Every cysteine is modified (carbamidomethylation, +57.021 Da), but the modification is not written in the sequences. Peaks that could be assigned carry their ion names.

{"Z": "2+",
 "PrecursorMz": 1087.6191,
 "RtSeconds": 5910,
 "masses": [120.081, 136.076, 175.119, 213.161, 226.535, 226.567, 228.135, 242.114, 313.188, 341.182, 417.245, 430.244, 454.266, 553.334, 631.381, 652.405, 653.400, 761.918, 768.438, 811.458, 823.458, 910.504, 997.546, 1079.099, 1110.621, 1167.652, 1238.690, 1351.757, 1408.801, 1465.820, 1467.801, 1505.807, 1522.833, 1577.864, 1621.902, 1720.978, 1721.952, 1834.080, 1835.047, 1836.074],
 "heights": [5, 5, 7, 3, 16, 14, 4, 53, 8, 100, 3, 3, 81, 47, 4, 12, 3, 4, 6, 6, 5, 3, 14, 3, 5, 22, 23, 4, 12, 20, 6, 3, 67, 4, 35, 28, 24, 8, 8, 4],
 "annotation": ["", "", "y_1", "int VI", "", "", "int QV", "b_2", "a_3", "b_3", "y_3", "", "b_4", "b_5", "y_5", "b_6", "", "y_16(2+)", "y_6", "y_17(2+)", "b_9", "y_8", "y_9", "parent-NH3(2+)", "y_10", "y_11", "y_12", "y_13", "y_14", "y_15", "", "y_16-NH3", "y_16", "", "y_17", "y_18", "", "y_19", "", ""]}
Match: [Acetyl]-AQVIVVGGGLAGLSAAHTLLER
Estimated probability: 99%
Bond coverage: 17 of 21
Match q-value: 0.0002

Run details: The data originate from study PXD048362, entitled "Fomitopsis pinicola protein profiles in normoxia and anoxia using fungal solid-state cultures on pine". Species: Fomitopsis pinicola. Proteolysis was carried out with trypsin. Acquisition instrument: Orbitrap Exploris 480.